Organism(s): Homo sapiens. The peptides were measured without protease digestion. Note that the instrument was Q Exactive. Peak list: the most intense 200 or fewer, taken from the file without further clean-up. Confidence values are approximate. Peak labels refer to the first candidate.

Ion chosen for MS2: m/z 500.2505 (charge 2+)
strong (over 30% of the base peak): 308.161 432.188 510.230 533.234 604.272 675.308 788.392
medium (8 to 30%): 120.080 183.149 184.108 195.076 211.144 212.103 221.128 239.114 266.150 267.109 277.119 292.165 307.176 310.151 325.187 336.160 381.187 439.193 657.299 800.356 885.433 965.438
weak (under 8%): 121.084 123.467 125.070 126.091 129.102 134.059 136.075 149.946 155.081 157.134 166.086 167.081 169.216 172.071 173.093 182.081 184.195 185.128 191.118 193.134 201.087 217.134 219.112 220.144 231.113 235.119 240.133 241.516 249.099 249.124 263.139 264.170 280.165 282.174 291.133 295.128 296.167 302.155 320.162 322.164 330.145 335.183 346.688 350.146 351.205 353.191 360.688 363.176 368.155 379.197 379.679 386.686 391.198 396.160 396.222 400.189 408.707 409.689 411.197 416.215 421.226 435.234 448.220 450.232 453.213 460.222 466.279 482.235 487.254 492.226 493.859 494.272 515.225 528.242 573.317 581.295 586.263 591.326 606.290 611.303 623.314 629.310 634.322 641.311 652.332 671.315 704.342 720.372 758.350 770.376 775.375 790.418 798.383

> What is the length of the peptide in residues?
Number of residues: 9.

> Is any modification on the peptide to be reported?
No modification to report.

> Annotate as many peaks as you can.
[(120.080, "F immonium"), (121.084, "F immonium M+1"), (155.081, "int(AT-18)"), (157.134, "int(LA-28)"), (166.086, "y1"), (173.093, "int(AT)"), (183.149, "int(PL-28)"), (184.108, "a2"), (185.128, "int(LA)"), (195.076, "b2-17"), (211.144, "int(PL)"), (212.103, "b2"), (239.114, "int(TH)"), (249.099, "int(HE-18)"), (267.109, "int(HE)"), (277.119, "y2-18"), (295.128, "y2"), (307.176, "b3-18"), (308.161, "b3-17"), (310.151, "int(ATH)"), (325.187, "b3"), (350.146, "int(THE-18)"), (353.191, "b7^2"), (368.155, "int(THE)"), (379.197, "b4-17"), (381.187, "int(AATH)"), (396.222, "b4"), (408.707, "b8-18^2"), (432.188, "y3"), (439.193, "int(ATHE)"), (450.232, "b5-17"), (515.225, "y4-18"), (533.234, "y4"), (586.263, "y5-18"), (591.326, "int(PLAATH)"), (604.272, "y5"), (657.299, "y6-18"), (675.308, "y6"), (770.376, "y7-18"), (788.392, "y7")]

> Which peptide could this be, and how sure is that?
{"NPLAATHEF": "very strong"}

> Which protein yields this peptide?
Zinc finger CCCH domain-containing protein 7B (ZC3H7B, Q9UGR2), residues 413 to 421.

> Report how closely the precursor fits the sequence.
The error is +4.3 ppm, given a calculated m/z of 500.2483.